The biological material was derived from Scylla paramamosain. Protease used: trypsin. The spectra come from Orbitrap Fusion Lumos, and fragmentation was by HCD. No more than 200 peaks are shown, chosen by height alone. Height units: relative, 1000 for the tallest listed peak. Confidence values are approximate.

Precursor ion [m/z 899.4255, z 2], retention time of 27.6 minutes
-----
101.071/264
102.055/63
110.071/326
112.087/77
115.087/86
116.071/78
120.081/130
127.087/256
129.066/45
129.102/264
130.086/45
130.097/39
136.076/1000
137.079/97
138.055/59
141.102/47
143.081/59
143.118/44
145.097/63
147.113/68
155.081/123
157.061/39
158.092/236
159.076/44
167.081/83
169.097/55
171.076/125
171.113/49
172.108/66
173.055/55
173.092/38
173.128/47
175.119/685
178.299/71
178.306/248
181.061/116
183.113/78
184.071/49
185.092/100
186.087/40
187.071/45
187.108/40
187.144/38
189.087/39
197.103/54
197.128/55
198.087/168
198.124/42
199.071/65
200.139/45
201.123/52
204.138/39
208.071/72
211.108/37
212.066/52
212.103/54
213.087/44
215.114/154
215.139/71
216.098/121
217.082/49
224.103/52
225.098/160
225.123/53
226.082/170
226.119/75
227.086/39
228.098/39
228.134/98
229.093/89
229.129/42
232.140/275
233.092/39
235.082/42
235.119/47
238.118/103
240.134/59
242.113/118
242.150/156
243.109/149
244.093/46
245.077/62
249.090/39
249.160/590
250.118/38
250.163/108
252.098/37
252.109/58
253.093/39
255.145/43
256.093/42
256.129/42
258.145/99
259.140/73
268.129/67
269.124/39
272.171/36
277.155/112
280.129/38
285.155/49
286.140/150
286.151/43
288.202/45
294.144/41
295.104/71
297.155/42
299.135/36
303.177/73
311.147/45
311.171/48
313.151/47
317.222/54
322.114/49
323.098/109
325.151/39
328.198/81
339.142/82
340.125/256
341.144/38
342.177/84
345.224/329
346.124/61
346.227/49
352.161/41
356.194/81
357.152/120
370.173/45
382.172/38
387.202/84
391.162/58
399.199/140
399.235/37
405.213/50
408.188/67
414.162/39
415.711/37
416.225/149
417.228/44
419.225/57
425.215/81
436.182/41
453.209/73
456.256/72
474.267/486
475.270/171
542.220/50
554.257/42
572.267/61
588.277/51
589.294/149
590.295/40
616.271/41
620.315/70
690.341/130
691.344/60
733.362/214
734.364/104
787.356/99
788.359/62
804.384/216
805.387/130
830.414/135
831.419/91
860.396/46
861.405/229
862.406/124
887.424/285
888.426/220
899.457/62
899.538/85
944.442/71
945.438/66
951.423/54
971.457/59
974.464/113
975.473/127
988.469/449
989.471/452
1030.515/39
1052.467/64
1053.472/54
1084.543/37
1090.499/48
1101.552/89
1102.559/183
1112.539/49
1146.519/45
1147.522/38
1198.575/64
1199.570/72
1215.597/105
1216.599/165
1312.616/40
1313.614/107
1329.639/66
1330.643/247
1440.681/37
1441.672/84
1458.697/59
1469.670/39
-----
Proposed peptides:
1. YIQNNLTM[Oxidation]NTDELGR (0.99)
Modified residues: oxidation on M8
Formula: C74H120N22O28S
Calculated monoisotopic mass: 1796.8363 Da
Intensity explained: 41%
Order not shown by the fragments: Y1-I2, N4-L6
Assignments:
m/z 175.119: y(1)
m/z 232.140: y(2)
m/z 345.224: y(3)
m/z 474.267: y(4)
m/z 589.294: y(5)
m/z 690.341: y(6)
m/z 804.384: y(7)
m/z 951.423: y(8)
m/z 1052.467: y(9)
m/z 277.155: b(2)
m/z 405.213: b(3)
m/z 158.092: y(1)-NH3
m/z 215.114: y(2)-NH3
m/z 328.198: y(3)-NH3
m/z 456.256: y(4)-H2O
m/z 572.267: y(5)-NH3
m/z 787.356: y(7)-NH3
m/z 887.424: y(8)-CH4SO
m/z 988.469: y(9)-CH4SO
m/z 1101.552: y(10)-CH4SO
m/z 1215.597: y(11)-CH4SO
m/z 1329.639: y(12)-CH4SO
m/z 387.202: b(3)-H2O
m/z 616.271: b(5)-NH3
m/z 1090.499: b(9)-H2O
m/z 249.160: a(2)
m/z 342.177: int(NNL)
m/z 346.124: int(TDE)
m/z 356.194: int(IQN)
m/z 357.152: int(QNN)
m/z 101.071: immonium Q
m/z 102.055: immonium E
m/z 112.087: immonium R-NH3
m/z 136.076: immonium Y
m/z 137.079: immonium Y isotope
m/z 250.163: a(2) isotope
m/z 346.227: y(3) isotope
m/z 475.270: y(4) isotope
m/z 590.295: y(5) isotope
m/z 691.344: y(6) isotope
m/z 788.359: y(7)-NH3 isotope
m/z 805.387: y(7) isotope
m/z 888.426: y(8)-CH4SO isotope
m/z 989.471: y(9)-CH4SO isotope
m/z 1053.472: y(9) isotope